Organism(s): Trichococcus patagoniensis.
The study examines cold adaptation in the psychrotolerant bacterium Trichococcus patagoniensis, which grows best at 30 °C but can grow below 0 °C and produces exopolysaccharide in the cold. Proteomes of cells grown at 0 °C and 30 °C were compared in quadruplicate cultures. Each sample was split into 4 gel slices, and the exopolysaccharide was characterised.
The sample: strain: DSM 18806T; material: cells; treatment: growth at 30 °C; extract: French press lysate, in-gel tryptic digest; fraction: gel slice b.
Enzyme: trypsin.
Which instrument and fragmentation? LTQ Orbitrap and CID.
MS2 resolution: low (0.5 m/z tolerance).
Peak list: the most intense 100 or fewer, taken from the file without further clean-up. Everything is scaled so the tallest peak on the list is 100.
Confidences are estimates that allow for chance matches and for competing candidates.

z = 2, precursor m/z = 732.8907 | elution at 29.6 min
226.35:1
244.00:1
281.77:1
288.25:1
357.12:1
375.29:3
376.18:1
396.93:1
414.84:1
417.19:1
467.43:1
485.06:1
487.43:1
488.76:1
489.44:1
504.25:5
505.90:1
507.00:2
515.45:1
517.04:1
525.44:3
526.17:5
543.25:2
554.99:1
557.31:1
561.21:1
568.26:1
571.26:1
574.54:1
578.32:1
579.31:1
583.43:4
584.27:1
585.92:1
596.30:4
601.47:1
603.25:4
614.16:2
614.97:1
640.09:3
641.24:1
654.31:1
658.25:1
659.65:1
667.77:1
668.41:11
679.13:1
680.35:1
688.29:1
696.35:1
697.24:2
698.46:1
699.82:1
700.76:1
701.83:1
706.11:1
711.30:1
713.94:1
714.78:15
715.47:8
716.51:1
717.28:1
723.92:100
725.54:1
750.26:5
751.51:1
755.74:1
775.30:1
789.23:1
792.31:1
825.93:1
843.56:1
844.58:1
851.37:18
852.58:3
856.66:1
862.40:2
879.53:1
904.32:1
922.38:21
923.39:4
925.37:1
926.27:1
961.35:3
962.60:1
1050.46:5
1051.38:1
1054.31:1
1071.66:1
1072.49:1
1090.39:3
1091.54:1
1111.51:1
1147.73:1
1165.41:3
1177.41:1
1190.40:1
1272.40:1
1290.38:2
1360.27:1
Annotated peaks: 375.29 y3 +SIR; 504.25 y4 +E; 603.25 y5 +V; 750.26 y6 +F; 851.37 y7 +T; 922.38 y8 +A; 1050.46 y9 +K; 1165.41 y10 +D; 583.43 y10++; 668.41 y12++ +GL; 614.16 b6; 961.35 b9 +TFV; 1090.39 b10 +E; 526.17 b5-NH3; 596.30 b6-H2O; 697.24 b7-H2O; 723.92 prec-H2O++; 376.18 y3 isotope; 614.97 b6 isotope; 923.39 y8 isotope; 1051.38 y9 isotope; 1091.54 b10 isotope
First choice: EGLDKATFVESIR
Match probability: 0.99
Other candidates: none
Calculated mass: 1463.7620 Da; Mass error: +3.3 ppm; Explained intensity: 70%; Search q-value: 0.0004; Protein's organism: Trichococcus patagoniensis; Measured neutral mass: 1463.767 Da; Residues the ladder does not order: G2-L3, S11-R13